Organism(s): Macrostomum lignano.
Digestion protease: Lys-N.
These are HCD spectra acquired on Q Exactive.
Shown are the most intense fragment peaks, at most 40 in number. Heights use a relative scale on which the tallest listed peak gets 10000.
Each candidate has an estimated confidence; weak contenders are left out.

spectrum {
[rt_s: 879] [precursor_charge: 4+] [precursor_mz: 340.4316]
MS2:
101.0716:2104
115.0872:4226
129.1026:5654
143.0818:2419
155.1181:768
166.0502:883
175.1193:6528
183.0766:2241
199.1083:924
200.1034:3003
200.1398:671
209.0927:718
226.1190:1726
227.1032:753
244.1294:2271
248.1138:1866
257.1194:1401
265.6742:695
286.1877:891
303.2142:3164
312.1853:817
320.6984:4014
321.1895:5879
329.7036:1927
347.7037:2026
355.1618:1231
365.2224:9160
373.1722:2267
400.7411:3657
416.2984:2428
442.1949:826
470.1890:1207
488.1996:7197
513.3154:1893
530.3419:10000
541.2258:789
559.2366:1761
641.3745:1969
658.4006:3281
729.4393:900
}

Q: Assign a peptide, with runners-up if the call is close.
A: KDEDAAAQNIKR
Chance of being right: 0.99

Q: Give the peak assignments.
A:
175.1193 y1
303.2142 y2
416.2984 y3
530.3419 y4
265.6742 y4^2
658.4006 y5
329.7036 y5^2
729.4393 y6
365.2224 y6^2
400.7411 y7^2
244.1294 b2
373.1722 b3
488.1996 b4
559.2366 b5
286.1877 y2-17
200.1398 y3-17^2
513.3154 y4-17
641.3745 y5-17
321.1895 y5-17^2
226.1190 b2-18
227.1032 b2-17
355.1618 b3-18
470.1890 b4-18
541.2258 b5-18
115.0872 internal-AA-28
143.0818 internal-AA
200.1034 internal-AQ
101.0716 immonium Q

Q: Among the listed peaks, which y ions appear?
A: y1, y2, y3, y4, y5, y6 and y7.

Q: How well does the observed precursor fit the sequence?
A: The computed m/z is 340.4310; the error is therefore +1.7 ppm.

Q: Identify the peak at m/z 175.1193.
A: That's y1 at m/z 175.1193, in other words the last residue (R), charge 1+.